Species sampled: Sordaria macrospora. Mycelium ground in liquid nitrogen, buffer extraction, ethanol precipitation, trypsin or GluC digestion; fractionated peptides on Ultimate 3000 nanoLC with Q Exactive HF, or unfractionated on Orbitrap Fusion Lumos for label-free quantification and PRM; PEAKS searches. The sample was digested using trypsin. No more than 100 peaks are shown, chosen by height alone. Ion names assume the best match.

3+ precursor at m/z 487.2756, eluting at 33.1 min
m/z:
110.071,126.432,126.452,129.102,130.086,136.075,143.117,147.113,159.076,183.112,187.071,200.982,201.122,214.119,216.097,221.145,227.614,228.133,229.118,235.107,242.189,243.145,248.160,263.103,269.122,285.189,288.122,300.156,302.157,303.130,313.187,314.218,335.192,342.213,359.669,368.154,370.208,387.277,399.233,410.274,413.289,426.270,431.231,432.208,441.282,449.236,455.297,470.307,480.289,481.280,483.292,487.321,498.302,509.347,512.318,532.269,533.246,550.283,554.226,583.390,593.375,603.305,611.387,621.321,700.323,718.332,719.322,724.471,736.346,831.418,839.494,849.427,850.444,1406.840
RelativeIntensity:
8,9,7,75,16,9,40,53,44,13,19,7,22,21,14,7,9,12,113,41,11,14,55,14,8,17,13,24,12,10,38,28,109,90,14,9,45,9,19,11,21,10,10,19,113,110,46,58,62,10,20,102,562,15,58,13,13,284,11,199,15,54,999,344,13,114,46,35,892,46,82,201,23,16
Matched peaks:
147.113 y_1 +K
248.160 y_2 +T
335.192 y_3 +S
449.236 y_4 +N
550.283 y_5 +T
621.321 y_6 +A
736.346 y_7 +D
849.427 y_8 +L
243.145 b_3 +KGG
342.213 b_4 +V
441.282 b_5 +V
221.145 b_5^2+
498.302 b_6 +G
611.387 b_7 +I
724.471 b_8 +L
839.494 b_9 +D
129.102 y_1-H2O
130.086 y_1-NH3
432.208 y_4-NH3
532.269 y_5-H2O
603.305 y_6-H2O
302.157 y_6-H2O^2+
718.332 y_7-H2O
719.322 y_7-NH3
359.669 y_7-H2O^2+
831.418 y_8-H2O
480.289 b_6-H2O
593.375 b_7-H2O
314.218 a_4
413.289 a_5
470.307 a_6
583.390 a_7
159.076 int(DA-CO)
187.071 int(DA)
201.122 int(LD-CO)
214.119 int(GGV)
216.097 int(TN)
229.118 int(LD)
300.156 int(LDA)
303.130 int(TNS)
313.187 int(GGVV)
Plausible peptides:
* KGGVVGILDATNSTK, 99%
Molecular formula: C62H110N18O22
Calculated monoisotopic mass: 1458.8042 Da
Share of listed intensity explained: 88%
Bonds covered: 12 of 14
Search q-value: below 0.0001
Protein: fructose-2,6-bisphosphate 2-phosphatase (SMACR_08713, A0A8S8ZIY7)
Species: Sordaria macrospora
Order not fixed by the main ion series: K1-G3